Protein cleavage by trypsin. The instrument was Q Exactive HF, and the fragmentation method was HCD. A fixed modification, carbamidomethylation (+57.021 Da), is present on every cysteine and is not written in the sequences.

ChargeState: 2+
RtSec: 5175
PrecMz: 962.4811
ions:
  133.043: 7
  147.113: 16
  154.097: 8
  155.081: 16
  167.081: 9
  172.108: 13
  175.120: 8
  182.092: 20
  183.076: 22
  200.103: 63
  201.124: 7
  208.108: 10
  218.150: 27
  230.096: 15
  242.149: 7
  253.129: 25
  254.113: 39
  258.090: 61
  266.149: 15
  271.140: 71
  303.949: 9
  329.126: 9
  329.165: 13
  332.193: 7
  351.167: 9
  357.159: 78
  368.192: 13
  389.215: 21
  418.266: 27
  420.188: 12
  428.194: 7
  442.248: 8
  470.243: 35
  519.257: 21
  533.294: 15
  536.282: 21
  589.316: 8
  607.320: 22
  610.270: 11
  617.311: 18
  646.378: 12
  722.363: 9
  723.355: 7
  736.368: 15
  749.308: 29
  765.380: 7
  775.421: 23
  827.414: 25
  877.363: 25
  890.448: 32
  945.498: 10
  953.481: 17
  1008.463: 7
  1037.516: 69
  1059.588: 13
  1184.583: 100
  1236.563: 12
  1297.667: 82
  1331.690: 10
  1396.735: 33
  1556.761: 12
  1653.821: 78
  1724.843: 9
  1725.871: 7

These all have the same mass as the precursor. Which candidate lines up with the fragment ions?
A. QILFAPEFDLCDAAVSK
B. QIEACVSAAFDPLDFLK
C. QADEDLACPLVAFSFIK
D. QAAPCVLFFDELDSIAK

(D)
Tally of matched b and y ions: 2 for A, 3 for B, 3 for C and 19 for D.

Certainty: 0.99
Fragment matches: 1184.583 -> y10 | 1297.667 -> y11 | 1653.821 -> y14 | 357.159 -> int(PCV) | 271.140 -> b3 | 1037.516 -> y9 | 200.103 -> b2 | 258.090 -> int(PC) | 254.113 -> b3-NH3 | 470.243 -> int(PCVL) | 1396.735 -> y12 | 890.448 -> y8 | 418.266 -> y4 | 218.150 -> y2 | 253.129 -> b3-H2O | 827.414 -> y14++ | 775.421 -> y7 | 183.076 -> b2-NH3 | 519.257 -> y9++ | 182.092 -> b2-H2O | 617.311 -> int(PCVLF) | 953.481 -> p-H2O++ | 147.113 -> y1 | 230.096 -> int(PC-CO) | 533.294 -> y5 | 368.192 -> b4 | 172.108 -> a2 | 1556.761 -> y13 | 646.378 -> y6 | 610.270 -> b6-NH3 | 329.126 -> int(APC) | 722.363 -> b7-H2O | 1724.843 -> y15 | 351.167 -> b4-NH3 | 428.194 -> int(APCV) | 723.355 -> b7-NH3 | 201.124 -> y2-NH3 | 133.043 -> imm C(cam)